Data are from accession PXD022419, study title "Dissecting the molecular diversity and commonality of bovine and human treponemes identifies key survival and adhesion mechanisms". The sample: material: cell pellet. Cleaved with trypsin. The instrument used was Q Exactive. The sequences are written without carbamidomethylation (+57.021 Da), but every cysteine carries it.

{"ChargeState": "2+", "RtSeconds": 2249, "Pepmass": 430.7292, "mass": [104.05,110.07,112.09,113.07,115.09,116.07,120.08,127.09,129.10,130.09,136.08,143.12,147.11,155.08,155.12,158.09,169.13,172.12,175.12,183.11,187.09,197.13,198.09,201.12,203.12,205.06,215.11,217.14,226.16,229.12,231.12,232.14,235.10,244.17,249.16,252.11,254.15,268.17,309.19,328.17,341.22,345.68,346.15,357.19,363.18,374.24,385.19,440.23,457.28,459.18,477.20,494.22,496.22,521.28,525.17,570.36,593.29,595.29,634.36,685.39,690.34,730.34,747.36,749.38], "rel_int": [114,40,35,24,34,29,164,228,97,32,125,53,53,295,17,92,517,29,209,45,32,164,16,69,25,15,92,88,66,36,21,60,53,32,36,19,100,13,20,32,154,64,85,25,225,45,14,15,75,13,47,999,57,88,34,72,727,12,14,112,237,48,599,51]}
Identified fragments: 175.12 -> y1 +R, 232.14 -> y2 +G, 363.18 -> y3 +M, 494.22 -> y4 +M, 593.29 -> y5 +V, 690.34 -> y6 +P, 345.68 -> y6(2+), 747.36 -> y7 +G, 268.17 -> b3 +IGP, 158.09 -> y1-NH3, 215.11 -> y2-NH3, 477.20 -> y4-NH3, 730.34 -> y7-NH3, 143.12 -> a2, 127.09 -> int. GP-CO, 155.08 -> int. GP, 169.13 -> int. PV-CO, 197.13 -> int. PV, 203.12 -> int. VM-CO, 231.12 -> int. VM, 254.15 -> int. GPV, 328.17 -> int. PVM, 385.19 -> int. GPVM, 104.05 -> imm M, 112.09 -> imm R-NH3
Likeliest peptide: IGPVMMGR (very strong)
Elemental formula: C36H65N11O9S2 | Bonds covered: 7 of 7 | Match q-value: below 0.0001 | Precursor neutral mass: 859.444 Da